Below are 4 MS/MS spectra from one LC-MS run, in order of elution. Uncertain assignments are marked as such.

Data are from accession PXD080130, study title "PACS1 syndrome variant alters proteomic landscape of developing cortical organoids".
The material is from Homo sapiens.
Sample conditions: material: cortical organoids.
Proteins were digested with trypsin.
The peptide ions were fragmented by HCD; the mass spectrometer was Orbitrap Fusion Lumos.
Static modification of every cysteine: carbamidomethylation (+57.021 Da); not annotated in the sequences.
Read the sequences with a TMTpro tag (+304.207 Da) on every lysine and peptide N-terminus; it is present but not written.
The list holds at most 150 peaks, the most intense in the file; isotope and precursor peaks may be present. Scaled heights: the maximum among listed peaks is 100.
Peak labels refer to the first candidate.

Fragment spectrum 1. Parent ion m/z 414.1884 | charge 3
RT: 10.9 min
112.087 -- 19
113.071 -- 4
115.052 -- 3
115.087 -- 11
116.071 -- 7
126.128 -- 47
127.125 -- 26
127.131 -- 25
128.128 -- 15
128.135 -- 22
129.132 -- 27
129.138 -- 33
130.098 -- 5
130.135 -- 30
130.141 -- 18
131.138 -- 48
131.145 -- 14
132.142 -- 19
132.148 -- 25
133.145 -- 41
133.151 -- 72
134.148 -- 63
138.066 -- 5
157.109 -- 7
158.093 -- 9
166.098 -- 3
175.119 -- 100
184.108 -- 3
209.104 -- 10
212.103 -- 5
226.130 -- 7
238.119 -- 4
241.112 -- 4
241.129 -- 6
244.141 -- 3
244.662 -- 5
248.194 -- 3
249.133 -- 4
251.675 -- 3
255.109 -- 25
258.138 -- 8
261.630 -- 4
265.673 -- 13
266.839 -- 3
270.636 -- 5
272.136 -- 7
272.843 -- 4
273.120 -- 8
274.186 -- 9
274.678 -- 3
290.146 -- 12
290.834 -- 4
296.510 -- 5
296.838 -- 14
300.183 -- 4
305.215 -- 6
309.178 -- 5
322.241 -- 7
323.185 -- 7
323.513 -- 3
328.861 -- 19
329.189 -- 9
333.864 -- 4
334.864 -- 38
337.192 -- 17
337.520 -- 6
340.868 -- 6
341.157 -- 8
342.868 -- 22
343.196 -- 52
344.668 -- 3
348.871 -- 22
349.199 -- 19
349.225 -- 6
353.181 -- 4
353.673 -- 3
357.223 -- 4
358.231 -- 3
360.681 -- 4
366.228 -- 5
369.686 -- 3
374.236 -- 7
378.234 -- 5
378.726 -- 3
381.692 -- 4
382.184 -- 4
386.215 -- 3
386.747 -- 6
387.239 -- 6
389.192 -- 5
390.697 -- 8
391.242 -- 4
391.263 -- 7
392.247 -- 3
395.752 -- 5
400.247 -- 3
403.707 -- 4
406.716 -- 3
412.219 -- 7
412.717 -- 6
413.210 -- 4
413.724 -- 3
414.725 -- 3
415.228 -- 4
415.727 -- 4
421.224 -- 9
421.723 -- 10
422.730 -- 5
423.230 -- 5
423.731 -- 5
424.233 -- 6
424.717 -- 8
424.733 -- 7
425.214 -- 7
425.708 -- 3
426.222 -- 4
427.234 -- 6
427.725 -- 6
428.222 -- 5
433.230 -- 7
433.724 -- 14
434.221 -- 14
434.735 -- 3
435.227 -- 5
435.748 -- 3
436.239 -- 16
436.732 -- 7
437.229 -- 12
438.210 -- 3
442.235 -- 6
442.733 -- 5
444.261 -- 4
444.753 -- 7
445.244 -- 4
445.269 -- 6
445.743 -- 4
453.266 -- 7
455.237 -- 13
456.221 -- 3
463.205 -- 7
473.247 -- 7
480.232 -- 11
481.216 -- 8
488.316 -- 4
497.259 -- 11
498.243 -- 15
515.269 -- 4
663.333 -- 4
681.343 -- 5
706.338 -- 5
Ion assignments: 175.119 = y1+ +R, 157.109 = y1-H2O+, 158.093 = y1-NH3+, 244.141 = y2-H2O+, 445.269 = b2-H3PO4+, 112.087 = immonium R-NH3, 305.215 = tag ion, 126.128 = tag reporter, 127.125 = tag reporter, 127.131 = tag reporter, 128.128 = tag reporter, 128.135 = tag reporter, 129.132 = tag reporter, 129.138 = tag reporter, 130.135 = tag reporter, 130.141 = tag reporter, 131.138 = tag reporter, 131.145 = tag reporter, 132.142 = tag reporter, 132.148 = tag reporter, 133.145 = tag reporter, 133.151 = tag reporter, 134.148 = tag reporter
Leading candidate: AS(ph)SFDSSR - doubtful or ASSFDSS(ph)R - doubtful or ASSFDS(ph)SR - doubtful or ASS(ph)FDSSR - doubtful
Localization is not certain.

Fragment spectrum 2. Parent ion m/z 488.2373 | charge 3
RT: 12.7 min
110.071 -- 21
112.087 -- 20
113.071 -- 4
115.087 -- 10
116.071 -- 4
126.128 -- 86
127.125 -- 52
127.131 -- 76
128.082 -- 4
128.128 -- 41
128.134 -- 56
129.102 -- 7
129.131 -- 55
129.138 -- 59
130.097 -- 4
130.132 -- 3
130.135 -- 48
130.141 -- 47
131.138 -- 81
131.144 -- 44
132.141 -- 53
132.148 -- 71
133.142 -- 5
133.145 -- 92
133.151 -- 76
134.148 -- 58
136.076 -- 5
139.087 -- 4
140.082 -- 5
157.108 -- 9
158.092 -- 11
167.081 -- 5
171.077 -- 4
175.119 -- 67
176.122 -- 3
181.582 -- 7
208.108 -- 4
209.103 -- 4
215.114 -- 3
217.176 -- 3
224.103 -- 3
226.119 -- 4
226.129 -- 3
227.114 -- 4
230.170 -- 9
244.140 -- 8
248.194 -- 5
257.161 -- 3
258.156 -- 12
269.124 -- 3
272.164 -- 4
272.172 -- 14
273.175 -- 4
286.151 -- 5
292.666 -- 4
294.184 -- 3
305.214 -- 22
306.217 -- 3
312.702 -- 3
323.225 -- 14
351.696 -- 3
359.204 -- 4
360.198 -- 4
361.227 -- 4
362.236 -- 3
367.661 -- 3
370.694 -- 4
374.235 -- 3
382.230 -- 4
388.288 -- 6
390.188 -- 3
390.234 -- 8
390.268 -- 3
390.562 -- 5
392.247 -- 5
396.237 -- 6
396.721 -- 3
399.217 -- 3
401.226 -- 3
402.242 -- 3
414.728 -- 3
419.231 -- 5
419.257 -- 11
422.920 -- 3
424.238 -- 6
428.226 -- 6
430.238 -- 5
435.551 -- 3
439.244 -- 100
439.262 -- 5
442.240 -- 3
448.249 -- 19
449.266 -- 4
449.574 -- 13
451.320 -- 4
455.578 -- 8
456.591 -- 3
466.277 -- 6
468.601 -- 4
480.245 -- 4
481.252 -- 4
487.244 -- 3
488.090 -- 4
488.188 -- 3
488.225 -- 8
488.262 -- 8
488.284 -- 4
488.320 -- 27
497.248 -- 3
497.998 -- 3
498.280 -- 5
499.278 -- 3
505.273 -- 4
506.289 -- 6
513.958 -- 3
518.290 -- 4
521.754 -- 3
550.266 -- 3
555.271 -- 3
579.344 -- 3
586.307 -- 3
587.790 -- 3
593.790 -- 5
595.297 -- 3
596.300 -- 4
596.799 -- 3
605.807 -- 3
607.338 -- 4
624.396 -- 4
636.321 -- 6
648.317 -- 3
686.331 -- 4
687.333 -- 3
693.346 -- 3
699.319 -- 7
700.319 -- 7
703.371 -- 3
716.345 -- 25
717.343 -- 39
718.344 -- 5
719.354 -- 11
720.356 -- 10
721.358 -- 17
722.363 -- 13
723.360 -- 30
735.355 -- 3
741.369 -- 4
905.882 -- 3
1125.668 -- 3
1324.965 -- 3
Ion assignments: 175.119 = y1+ +R, 258.156 = y4++ +PSR, 362.236 = b1+ +G, 419.257 = b2+ +G, 506.289 = b3+ +S, 607.338 = b4+ +T, 157.108 = y1-H2O+, 158.092 = y1-NH3+, 401.226 = y3-NH3+, 498.280 = y4-NH3+, 292.666 = y5-H3PO4++, 579.344 = a4+, 455.578 = precursor-H3PO4+++, 112.087 = immonium R-NH3, 305.214 = tag ion, 126.128 = tag reporter, 127.125 = tag reporter, 127.131 = tag reporter, 128.128 = tag reporter, 128.134 = tag reporter, 129.131 = tag reporter, 129.138 = tag reporter, 130.132 = tag reporter, 130.135 = tag reporter, 130.141 = tag reporter, 131.138 = tag reporter, 131.144 = tag reporter, 132.141 = tag reporter, 132.148 = tag reporter, 133.142 = tag reporter, 133.145 = tag reporter, 133.151 = tag reporter, 134.148 = tag reporter, 176.122 = y1+ iso1, 306.217 = tag ion iso1, 499.278 = y4-NH3+ iso1
Leading candidate: GGSTSSS(ph)PSRR - fairly confident or GGSTS(ph)SSPSRR - doubtful or GGSTSS(ph)SPSRR - doubtful
Localization is not certain.
Backbone bonds with an ion: 6 of 10
Protein match: Delta(14)-sterol reductase LBR (LBR, Q14739)
Organism: Homo sapiens
Residues the ladder does not order: S5-S7, P8-R10

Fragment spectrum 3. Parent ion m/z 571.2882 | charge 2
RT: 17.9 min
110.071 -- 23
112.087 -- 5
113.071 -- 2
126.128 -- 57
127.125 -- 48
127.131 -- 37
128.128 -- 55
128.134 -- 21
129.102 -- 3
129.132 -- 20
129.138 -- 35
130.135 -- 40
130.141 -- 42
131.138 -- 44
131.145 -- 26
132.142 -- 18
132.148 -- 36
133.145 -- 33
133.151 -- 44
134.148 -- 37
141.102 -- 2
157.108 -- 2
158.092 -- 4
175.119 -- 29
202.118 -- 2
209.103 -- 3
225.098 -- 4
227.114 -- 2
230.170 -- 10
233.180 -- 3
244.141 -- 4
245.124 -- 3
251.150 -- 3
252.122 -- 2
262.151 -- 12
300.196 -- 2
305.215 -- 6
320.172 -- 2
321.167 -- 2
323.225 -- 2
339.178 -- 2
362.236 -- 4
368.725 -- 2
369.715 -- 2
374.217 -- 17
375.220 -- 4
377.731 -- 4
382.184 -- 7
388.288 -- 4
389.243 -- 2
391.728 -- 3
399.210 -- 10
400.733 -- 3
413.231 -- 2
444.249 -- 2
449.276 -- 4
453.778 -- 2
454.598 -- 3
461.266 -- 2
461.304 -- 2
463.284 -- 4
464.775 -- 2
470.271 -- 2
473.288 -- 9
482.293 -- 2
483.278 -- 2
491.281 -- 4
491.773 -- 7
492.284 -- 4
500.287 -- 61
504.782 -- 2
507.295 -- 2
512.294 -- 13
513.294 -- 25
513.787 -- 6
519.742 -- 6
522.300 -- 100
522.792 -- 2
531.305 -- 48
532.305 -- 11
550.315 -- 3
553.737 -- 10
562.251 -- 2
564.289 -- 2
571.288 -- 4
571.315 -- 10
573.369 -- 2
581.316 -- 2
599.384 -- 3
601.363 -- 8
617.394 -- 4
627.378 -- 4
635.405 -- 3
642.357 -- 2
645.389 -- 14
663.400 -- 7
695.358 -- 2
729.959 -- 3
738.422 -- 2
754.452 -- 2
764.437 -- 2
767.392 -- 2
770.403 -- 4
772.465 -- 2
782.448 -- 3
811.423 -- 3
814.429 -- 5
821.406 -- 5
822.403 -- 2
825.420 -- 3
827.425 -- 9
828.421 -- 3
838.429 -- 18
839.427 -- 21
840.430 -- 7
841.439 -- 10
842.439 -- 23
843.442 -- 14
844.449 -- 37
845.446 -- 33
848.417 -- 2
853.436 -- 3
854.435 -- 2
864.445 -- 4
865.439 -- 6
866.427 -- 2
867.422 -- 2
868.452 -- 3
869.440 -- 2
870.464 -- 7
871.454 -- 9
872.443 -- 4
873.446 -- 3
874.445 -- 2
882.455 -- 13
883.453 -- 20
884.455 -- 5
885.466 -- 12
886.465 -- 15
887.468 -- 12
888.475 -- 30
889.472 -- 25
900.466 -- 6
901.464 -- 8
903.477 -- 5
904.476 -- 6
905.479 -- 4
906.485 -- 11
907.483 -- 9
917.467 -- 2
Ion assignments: 175.119 = y1+ +R, 262.151 = y2+ +S, 399.210 = y3+ +H, 512.294 = y4+ +L, 362.236 = b1+ +G, 463.284 = b2+ +T, 157.108 = y1-H2O+, 158.092 = y1-NH3+, 244.141 = y2-H2O+, 245.124 = y2-NH3+, 382.184 = y3-NH3+, 581.316 = y5-H3PO4+, 645.389 = b4-H3PO4+, 782.448 = b5-H3PO4+, 391.728 = b5-H3PO4++, 522.300 = precursor-H3PO4++, 571.288 = precursor++, 110.071 = immonium H, 112.087 = immonium R-NH3, 305.215 = tag ion, 126.128 = tag reporter, 127.125 = tag reporter, 127.131 = tag reporter, 128.128 = tag reporter, 128.134 = tag reporter, 129.132 = tag reporter, 129.138 = tag reporter, 130.135 = tag reporter, 130.141 = tag reporter, 131.138 = tag reporter, 131.145 = tag reporter, 132.142 = tag reporter, 132.148 = tag reporter, 133.145 = tag reporter, 133.151 = tag reporter, 134.148 = tag reporter
Leading candidate: GTS(ph)LHSR - confident
Backbone bonds with an ion: 6 of 6
Protein match: Transmembrane and coiled-coil domains protein 1 (TMCC1, O94876)
Organism: Homo sapiens
Residues the ladder does not order: none

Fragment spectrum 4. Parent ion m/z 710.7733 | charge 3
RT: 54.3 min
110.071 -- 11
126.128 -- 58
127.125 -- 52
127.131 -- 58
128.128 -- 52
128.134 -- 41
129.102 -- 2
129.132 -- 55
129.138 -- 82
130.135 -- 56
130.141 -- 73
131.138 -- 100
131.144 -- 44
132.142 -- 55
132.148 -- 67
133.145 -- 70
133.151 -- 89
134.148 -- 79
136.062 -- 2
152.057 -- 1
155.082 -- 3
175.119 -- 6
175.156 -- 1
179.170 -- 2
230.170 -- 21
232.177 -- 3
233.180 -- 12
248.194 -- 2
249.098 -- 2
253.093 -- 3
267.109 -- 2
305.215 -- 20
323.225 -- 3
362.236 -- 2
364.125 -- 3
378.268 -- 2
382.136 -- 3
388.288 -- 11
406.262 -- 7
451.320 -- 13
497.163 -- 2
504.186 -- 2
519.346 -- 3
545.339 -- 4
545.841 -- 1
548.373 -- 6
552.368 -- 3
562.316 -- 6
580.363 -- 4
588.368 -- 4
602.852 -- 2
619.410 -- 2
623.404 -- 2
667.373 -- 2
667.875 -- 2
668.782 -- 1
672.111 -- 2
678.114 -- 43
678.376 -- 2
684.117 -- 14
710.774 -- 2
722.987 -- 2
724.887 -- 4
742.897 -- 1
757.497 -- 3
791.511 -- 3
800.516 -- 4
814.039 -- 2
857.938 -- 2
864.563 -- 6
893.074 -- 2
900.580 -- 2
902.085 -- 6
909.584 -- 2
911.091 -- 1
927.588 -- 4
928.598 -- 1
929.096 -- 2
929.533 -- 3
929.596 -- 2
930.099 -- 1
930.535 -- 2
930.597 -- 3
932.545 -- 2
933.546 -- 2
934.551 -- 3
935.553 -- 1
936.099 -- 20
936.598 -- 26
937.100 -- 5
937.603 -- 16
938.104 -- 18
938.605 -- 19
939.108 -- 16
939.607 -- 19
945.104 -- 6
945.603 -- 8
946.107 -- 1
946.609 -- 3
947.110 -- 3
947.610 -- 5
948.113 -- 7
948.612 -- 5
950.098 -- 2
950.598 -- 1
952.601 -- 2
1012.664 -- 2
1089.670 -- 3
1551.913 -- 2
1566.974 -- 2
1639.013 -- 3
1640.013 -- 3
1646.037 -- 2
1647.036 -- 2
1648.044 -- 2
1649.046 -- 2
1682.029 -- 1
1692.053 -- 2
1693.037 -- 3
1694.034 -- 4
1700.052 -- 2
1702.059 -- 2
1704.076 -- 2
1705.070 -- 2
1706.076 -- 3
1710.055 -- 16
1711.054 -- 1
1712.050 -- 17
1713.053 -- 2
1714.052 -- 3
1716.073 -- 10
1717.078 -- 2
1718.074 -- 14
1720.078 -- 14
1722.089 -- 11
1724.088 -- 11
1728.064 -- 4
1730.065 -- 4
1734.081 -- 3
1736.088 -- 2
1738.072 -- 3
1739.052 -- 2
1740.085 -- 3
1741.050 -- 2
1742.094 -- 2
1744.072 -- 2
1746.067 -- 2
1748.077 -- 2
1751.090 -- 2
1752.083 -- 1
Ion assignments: 451.320 = y1+ +K, 580.363 = y2+ +E, 1012.664 = y3+ +K, 722.987 = y4++ +K, 406.262 = b1+ +T, 519.346 = b2+ +L, 757.497 = y5-H3PO4++, 814.039 = y6-H3PO4++, 588.368 = b3-H3PO4+, 791.511 = b6-H3PO4++, 378.268 = a1+, 678.114 = precursor-H3PO4+++, 710.774 = precursor+++, 305.215 = tag ion, 126.128 = tag reporter, 127.125 = tag reporter, 127.131 = tag reporter, 128.128 = tag reporter, 128.134 = tag reporter, 129.132 = tag reporter, 129.138 = tag reporter, 130.135 = tag reporter, 130.141 = tag reporter, 131.138 = tag reporter, 131.144 = tag reporter, 132.142 = tag reporter, 132.148 = tag reporter, 133.145 = tag reporter, 133.151 = tag reporter, 134.148 = tag reporter
Leading candidate: TLS(ph)KKEK - confident
Backbone bonds with an ion: 6 of 6
Residues the ladder does not order: none